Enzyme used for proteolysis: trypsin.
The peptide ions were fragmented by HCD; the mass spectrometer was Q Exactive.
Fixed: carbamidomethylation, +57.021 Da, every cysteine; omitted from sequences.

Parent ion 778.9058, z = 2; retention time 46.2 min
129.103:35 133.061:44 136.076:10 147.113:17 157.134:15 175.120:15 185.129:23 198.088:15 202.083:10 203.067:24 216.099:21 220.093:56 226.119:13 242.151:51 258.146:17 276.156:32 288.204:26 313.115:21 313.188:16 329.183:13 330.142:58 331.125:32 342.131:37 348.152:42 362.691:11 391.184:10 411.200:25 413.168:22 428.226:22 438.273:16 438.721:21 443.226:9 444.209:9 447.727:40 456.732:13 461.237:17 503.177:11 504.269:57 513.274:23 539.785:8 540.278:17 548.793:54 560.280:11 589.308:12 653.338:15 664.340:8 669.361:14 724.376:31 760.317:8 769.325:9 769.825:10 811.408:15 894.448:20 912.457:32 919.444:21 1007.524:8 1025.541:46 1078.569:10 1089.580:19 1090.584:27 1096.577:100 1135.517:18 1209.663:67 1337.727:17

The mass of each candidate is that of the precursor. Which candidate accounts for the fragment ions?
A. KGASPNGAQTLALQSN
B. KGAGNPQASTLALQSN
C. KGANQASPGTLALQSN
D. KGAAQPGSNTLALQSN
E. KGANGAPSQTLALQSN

Final answer: B, KGAGNPQASTLALQSN. Match counts for b and y ions: 14 for A, 18 for B, 14 for C, 14 for D and 15 for E.

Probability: 99%
Labelled peaks: 133.061 y(1) | 157.134 internal LA-CO | 185.129 internal LA | 198.088 internal QS-H2O | 202.083 y(2)-H2O | 203.067 y(2)-NH3 | 216.099 internal QS | 220.093 y(2) | 226.119 internal PQ | 242.151 internal LQ | 313.188 internal ALQ | 329.183 internal LQS | 330.142 y(3)-H2O | 331.125 y(3)-NH3 | 348.152 y(3) | 362.691 b(8)++ | 411.200 b(5)-NH3 | 428.226 b(5) | 443.226 y(4)-H2O | 444.209 y(4)-NH3 | 447.727 b(10)-H2O++ | 456.732 b(10)++ | 461.237 y(4) | 504.269 b(11)-H2O++ | 513.274 b(11)++ | 539.785 b(12)-H2O++ | 540.278 b(12)-NH3++ | 548.793 b(12)++ | 653.338 b(7) | 669.361 b(14)++ | 724.376 b(8) | 811.408 b(9) | 894.448 b(10)-H2O | 912.457 b(10) | 1007.524 b(11)-H2O | 1025.541 b(11) | 1078.569 b(12)-H2O | 1096.577 b(12) | 1209.663 b(13) | 1337.727 b(14)